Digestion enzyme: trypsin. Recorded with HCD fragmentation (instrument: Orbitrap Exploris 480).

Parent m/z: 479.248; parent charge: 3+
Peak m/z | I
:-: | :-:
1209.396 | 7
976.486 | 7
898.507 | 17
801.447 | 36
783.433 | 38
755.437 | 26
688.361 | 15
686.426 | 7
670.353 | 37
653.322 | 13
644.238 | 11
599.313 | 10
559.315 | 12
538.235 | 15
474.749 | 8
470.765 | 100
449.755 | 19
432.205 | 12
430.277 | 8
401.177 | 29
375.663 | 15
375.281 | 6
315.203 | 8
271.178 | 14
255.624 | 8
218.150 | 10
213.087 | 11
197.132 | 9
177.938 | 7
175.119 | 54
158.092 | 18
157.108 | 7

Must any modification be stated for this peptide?
No modifications to list.

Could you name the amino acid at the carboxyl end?
Lysine, symbol K.

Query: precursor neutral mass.
The expression (m/z − 1.00728) × 3 evaluates to 1434.722 Da.

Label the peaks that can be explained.
m/z 218.150: y2 +AK
m/z 686.426: y6
m/z 801.447: y7 +D
m/z 898.507: y8 +P
m/z 449.755: y8++
m/z 401.177: b3 +RED
m/z 538.235: b4 +H
m/z 375.663: b6++ +PD
m/z 432.205: b7++ +L
m/z 976.486: b8 +I
m/z 783.433: y7-H2O

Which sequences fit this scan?
* REDHPDLIQNAK | 99%

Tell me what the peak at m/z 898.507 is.
m/z 898.507: y8, the last 8 residues (PDLIQNAK), charge 1+.

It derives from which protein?
Nucleolar transcription factor 1 (Ubtf, P25976), residues 180 to 191.